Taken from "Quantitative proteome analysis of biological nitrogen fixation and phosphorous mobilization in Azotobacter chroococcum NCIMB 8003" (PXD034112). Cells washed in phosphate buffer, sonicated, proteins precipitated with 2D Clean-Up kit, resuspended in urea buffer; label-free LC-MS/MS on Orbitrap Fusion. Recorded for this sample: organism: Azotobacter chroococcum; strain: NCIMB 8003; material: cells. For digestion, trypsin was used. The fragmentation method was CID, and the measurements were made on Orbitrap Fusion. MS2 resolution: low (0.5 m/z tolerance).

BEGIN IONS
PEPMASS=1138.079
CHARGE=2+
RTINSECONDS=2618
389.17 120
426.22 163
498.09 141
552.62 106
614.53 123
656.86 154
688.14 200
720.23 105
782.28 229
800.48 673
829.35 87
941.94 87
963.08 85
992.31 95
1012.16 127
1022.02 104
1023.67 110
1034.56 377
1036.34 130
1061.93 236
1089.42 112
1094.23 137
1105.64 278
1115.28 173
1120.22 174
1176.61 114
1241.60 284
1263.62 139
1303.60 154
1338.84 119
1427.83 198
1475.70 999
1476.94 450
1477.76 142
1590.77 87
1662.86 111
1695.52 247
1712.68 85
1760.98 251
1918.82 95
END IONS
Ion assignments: y_3+ (389.17), y_9+ (1034.56), y_10+ (1105.64), y_11+ (1176.61), y_12+ (1263.62), y_14+ (1475.70), y_15+ (1590.77), y_17+ (1760.98), y_19+ (1918.82), b_6+ (614.53), b_8+ (800.48), b_13+ (1241.60), b_15+ (1427.83), b_4-H2O+ (426.22)
ID: KVESAVADPDSAASVQPAYVDR (very high, 99%)
Formula: C97H155N27O36
Calculated monoisotopic mass: 2274.1128 Da
Cleavages seen: 11 of 21
Precursor neutral mass: 2274.143 Da
Order not fixed by the main ion series: K1-E3, S4-A5, P9-D10, S14-V15, Q16-Y19, V20-R22